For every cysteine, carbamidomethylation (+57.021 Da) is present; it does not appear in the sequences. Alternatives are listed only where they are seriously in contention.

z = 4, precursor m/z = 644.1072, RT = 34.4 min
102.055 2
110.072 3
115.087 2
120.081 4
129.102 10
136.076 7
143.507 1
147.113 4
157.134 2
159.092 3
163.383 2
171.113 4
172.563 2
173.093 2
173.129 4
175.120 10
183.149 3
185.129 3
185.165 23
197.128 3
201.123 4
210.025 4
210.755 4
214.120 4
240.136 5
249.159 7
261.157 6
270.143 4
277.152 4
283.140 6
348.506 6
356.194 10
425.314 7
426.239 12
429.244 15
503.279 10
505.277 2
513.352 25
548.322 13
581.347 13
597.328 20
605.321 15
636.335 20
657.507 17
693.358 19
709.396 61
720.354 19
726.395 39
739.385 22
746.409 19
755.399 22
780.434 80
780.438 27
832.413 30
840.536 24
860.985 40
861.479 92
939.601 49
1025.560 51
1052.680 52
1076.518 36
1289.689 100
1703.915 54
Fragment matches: 147.11 y1; 261.16 y2; 429.24 y4; 1025.56 y9; 726.40 y15^2; 709.40 b9; 780.44 b10; 426.24 b11^2; 597.33 b15^2; 129.10 y1-H2O; 240.14 b6-NH3^2; 503.28 b13-H2O^2; 214.12 int(AAA); 283.14 int(PAN); 102.06 immonium E
ID: AGAAKPAAAAAATVAAAAAAPKEEIPANK (prob. 90%)
Mods: none; Chemical formula: C112H189N33O36; Share of listed intensity explained: 23%; Backbone bonds with an ion: 9 of 28; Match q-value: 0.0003; Protein's organism: Chlamydomonas reinhardtii; Order taken from the database: A1-A9, A12-V14, P21-I25, P26-A27

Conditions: The sample derives from Chlamydomonas reinhardtii. Experimental condition: material: cells, membrane-enriched pellet; treatment: UV-B; time: 16 h; medium: High Salt Medium. Proteins were proteolysed with trypsin. What were the spectra measured on? Q Exactive HF.